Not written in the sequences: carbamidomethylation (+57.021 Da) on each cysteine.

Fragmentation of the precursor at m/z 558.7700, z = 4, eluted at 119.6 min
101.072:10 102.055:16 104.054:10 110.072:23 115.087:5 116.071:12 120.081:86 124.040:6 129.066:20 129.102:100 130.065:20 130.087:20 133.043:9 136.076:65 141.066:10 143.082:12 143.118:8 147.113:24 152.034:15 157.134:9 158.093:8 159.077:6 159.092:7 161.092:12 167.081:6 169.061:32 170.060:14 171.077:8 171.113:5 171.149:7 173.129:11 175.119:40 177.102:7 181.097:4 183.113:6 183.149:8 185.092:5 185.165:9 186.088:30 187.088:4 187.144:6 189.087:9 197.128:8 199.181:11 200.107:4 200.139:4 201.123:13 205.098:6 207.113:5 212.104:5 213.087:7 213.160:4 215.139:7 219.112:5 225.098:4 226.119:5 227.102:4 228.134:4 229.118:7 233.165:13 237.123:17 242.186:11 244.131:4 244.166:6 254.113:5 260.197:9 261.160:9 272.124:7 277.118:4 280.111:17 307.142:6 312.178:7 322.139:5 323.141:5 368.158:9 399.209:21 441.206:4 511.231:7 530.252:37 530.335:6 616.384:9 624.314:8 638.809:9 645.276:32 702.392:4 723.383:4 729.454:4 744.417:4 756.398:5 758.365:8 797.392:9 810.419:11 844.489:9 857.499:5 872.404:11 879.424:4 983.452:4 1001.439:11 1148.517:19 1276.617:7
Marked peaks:
- y1 +R, 175.119
- y2 +H, 312.178
- y3 +S, 399.209
- y3^2, 200.107
- y4 +M, 530.252
- y5 +D, 645.276
- y5^2, 323.141
- y6 +L, 758.365
- y7 +N, 872.404
- y8 +E, 1001.439
- y9 +F, 1148.517
- y10 +K, 1276.617
- y10^2, 638.809
- y13^2 +GFL, 797.392
- b2 +GQ, 186.088
- b2-17, 169.061
- a2, 158.093
- TYG internal, 322.139
- YGF internal, 368.158
- Imm-Q, 101.072
- Imm-E, 102.055
- Imm-M, 104.054
- Imm-H, 110.072
- Imm-F, 120.081
- Imm-Y, 136.076
Call: GQTSTYGFLKFENLDMSHR at M+1
Conf.: 90%
Runners-up: none close
Calculated monoisotopic mass: 2230.0477 Da
Intensity explained: 42%
Precursor neutral mass: 2231.051 Da (M+1 peak)
Residues the ladder does not order: G1-Q2, T3-Y6, G7-L9

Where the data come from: The sample was taken from Homo sapiens. The sample: material: peripheral blood mononuclear cells; treatment: inflammatory stimulation plus dexamethasone; extract: nuclear proteins; method: Q Exactive LC-MS/MS. The proteins were cleaved with trypsin. These are HCD spectra.